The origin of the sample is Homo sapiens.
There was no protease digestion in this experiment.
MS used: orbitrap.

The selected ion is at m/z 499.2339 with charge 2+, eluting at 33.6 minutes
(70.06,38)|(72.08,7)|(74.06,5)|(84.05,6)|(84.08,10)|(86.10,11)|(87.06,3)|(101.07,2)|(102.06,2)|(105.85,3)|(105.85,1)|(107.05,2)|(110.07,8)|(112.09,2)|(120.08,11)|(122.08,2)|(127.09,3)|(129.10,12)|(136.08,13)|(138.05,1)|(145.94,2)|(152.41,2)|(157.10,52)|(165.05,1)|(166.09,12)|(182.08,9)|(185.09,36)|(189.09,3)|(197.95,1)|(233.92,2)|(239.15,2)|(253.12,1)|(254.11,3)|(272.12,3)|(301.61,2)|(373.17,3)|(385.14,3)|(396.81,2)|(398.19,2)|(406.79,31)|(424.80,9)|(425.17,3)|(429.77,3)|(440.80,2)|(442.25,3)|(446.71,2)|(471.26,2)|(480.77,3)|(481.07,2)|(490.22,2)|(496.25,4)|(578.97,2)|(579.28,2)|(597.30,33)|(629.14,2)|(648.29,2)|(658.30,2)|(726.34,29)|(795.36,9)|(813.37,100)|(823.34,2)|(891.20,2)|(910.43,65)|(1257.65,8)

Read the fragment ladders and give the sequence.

Taking the precursor at m/z 499.2339 with its charge of 2+, we get a neutral mass of 996.453 Da.

y series, C-terminal residue first, counted from water plus a proton (19.018):
y1 166.09: +147.07 = F
y2 253.12: +87.03 = S
y4 496.25: +243.13 = a gap consistent with D + K, or R + S
y5 597.30: +101.05 = T
y6 726.34: +129.04 = E
y7 813.37: +87.03 = S
y8 910.43: +97.06 = P
Gap between the last y ion and the whole peptide (MH+): 87.03 = S

b series, reading in from the N-terminus, initial value a proton (1.007):
b2 185.09: +184.08 = a gap consistent with P + S
b3 272.12: +87.03 = S

Putting the steps together: SPSET<243.13>SF. This is not a full sequence.

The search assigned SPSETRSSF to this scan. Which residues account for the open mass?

The gap of 243.13 is RS, calculated 243.133.
Total: 996.451 Da calculated, 996.453 Da from the precursor.

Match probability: 99%
Matched peaks:
70.06  imm(P)
74.06  imm(T)
84.05  imm(E-H2O)
102.06  imm(E)
112.09  imm(R-NH3)
120.08  imm(F)
157.10  a2
166.09  y1
185.09  b2
253.12  y2
254.11  b3-H2O
272.12  b3
373.17  b7^2
398.19  y7-H2O^2
446.71  y8-H2O^2
490.22  parent-H2O^2
496.25  y4
597.30  y5
726.34  y6
795.36  y7-H2O
813.37  y7
910.43  y8